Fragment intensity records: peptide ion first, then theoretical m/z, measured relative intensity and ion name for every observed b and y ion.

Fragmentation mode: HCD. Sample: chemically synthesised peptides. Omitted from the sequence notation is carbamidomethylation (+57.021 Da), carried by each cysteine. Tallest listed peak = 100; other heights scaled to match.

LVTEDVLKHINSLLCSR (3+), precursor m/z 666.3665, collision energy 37
1099.568  100 [y9], 849.425  82 [y7], 962.509  61 [y8], 213.160  44 [b2], 892.970  37 [y15^2], 550.287  35 [y9^2], 1227.663  28 [y10], 735.382  25 [y6], 535.266  21 [y4], 614.335  20 [y10^2]
777.925  16 [y13^2], 422.182  14 [y3], 648.350  13 [y5], 670.877  13 [y11^2], 842.446  12 [y14^2], 175.119  12 [y1], 720.411  12 [y12^2], 1340.747  12 [y11], 558.277  9 [b5], 314.207  8 [b3]
262.151  6 [y2], 942.504  4 [y16^2], 1554.842  2 [y13]

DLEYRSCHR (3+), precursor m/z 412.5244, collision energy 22
504.227  100 [y7^2], 439.706  26 [y6^2], 229.118  9 [b2], 560.769  4 [y8^2], 358.161  2 [b3], 358.174  2 [y5^2], 175.119  2 [y1], 559.241  1 [y4], 312.178  1 [y2], 472.209  1 [y3]

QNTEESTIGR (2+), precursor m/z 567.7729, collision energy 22
533.304  100 [y5], 662.347  79 [y6], 232.140  76 [y2], 892.437  44 [y8], 243.109  36 [b2], 791.389  34 [y7], 446.272  32 [y4], 345.224  27 [y3], 446.722  18 [y8^2], 344.156  8 [b3]
1006.480  6 [y9], 175.119  5 [y1], 473.199  5 [b4], 602.242  5 [b5], 503.744  4 [y9^2], 396.198  2 [y7^2], 903.405  1 [b8], 689.274  1 [b6], 790.321  1 [b7]

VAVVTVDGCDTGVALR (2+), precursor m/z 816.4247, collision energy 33
1063.484  100 [y10], 270.181  99 [b3], 1263.600  86 [y12], 948.457  70 [y9], 171.113  67 [b2], 1162.552  50 [y11], 616.378  36 [y6], 1362.668  27 [y13], 359.240  20 [y3], 175.119  16 [y1]
369.250  15 [b4], 470.297  12 [b5], 731.405  11 [y7], 891.435  10 [y8], 515.330  10 [y5], 288.203  6 [y2], 1461.737  3 [y14], 632.304  2 [y12^2], 458.309  2 [y4], 581.780  2 [y11^2]
1344.646  2 [b14], 681.838  1 [y13^2], 569.366  1 [b6], 684.393  1 [b7], 532.245  1 [y10^2], 1532.774  1 [y15], 446.221  1 [y8^2], 1174.541  1 [b12]

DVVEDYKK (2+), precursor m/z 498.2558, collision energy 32
781.409  100 [y6], 215.103  66 [b2], 682.341  56 [y5], 553.298  25 [y4], 438.271  24 [y3], 391.208  22 [y6^2], 275.208  15 [y2], 147.113  9 [y1], 314.171  8 [b3], 440.742  4 [y7^2]
425.203  2 [b7^2], 721.304  1 [b6], 849.399  1 [b7], 558.241  1 [b5], 341.674  1 [y5^2], 443.214  1 [b4]

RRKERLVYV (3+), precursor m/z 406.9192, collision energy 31
118.086  100 [y1], 281.150  78 [y2], 363.728  48 [b5^2], 469.804  42 [b7^2], 313.210  39 [b2], 551.336  39 [b8^2], 221.156  24 [b3^2], 906.541  23 [y7], 420.270  22 [b6^2], 157.108  21 [b2^2]
649.403  19 [y5], 285.677  16 [b4^2]

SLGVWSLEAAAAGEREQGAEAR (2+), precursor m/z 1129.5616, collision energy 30
246.156  100 [y2], 693.840  45 [y14^2], 175.119  35 [y1], 631.316  24 [y6], 916.460  19 [y8], 258.145  18 [b3], 1029.504  14 [y20^2], 760.358  14 [y7], 543.293  12 [b5], 357.213  11 [b4]
1628.799  10 [y16], 503.257  10 [y5], 630.325  9 [b6], 201.123  8 [b2], 658.321  8 [y13^2], 951.459  7 [y18^2], 1715.831  6 [y17], 1014.525  5 [b10], 858.419  5 [y17^2], 1102.524  5 [y10]